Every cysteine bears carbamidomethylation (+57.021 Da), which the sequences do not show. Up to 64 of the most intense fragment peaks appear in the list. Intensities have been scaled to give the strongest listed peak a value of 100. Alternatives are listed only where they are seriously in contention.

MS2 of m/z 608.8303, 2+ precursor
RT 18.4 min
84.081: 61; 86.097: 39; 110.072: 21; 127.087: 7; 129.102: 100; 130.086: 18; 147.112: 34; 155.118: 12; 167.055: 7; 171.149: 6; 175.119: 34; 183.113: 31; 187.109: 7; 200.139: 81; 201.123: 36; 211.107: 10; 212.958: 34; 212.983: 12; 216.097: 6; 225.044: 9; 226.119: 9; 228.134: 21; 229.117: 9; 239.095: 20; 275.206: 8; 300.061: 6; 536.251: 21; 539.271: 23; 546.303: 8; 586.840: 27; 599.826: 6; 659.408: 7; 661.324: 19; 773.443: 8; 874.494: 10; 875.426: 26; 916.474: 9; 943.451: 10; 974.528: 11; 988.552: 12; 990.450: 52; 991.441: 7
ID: EVNTNAEALKK
Confidence: firm
Alternative assignments: n/a
Formula: C51H89N15O19 | Calculated monoisotopic mass: 1215.6459 Da | Error: +0.1 ppm | Share of listed intensity explained: 39% | Cleavages seen: 6 of 10 | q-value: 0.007 | Measured neutral mass: 1215.646 Da
Peak labels: 84.081 imm K-NH3 | 86.097 imm L/I | 129.102 y1-H2O | 130.086 y1-NH3 | 147.112 y1 | 201.123 a2 | 211.107 b2-H2O | 229.117 b2 | 275.206 y2 | 599.826 precursor-H2O^2 | 659.408 y6 | 773.443 y7 | 874.494 y8

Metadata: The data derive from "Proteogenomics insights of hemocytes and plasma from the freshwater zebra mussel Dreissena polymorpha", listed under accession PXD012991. The sample comes from Dreissena polymorpha. Protease for the digest: trypsin. Instrument = Q Exactive.